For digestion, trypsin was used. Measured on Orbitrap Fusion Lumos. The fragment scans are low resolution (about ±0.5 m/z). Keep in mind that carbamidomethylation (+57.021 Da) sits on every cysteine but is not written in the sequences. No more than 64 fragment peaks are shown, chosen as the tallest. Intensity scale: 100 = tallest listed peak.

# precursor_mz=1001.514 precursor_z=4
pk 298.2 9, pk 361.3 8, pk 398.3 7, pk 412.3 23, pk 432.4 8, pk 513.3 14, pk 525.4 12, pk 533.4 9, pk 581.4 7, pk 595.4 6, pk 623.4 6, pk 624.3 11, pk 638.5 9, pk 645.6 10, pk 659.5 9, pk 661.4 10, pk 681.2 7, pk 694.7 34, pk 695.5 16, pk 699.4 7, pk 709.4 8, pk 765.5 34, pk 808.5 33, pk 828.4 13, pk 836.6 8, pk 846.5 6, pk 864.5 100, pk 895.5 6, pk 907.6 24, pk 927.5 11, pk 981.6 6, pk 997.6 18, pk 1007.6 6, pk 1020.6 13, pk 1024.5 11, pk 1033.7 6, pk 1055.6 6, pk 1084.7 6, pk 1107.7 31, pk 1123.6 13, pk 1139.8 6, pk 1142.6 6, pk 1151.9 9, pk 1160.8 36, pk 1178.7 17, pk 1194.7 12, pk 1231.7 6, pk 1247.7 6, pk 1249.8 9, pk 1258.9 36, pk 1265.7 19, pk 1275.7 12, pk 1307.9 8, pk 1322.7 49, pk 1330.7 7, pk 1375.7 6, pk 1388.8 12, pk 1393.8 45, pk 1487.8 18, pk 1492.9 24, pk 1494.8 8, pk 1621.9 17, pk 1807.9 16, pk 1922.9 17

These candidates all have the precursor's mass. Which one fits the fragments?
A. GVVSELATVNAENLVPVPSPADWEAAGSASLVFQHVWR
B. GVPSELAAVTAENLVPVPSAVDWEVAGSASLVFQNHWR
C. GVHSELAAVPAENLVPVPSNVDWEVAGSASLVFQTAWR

GVHSELAAVPAENLVPVPSNVDWEVAGSASLVFQTAWR (C). b and y ions that find a matching peak: 8 for A, 2 for B and 28 for C.

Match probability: 0.99
Fragment annotation: 361.3 -> y2, 432.4 -> y3, 533.4 -> y4, 581.4 -> b12 2+, 595.4 -> a6, 623.4 -> b6, 638.5 -> b13 2+, 661.4 -> y5, 694.7 -> b14 2+ or b21 3+, 765.5 -> b8, 808.5 -> y6, 836.6 -> a9, 846.5 -> b9-H2O, 864.5 -> b9, 907.6 -> y7, 1020.6 -> y8, 1107.7 -> y9, 1160.8 -> y21 2+, 1178.7 -> y10, 1249.8 -> y23-H2O 2+, 1258.9 -> y23 2+, 1265.7 -> y11, 1275.7 -> b13, 1322.7 -> y12, 1375.7 -> y13-H2O, 1388.8 -> b14, 1393.8 -> y13, 1487.8 -> b15, 1492.9 -> y14, 1621.9 -> y15, 1807.9 -> y16, 1922.9 -> y17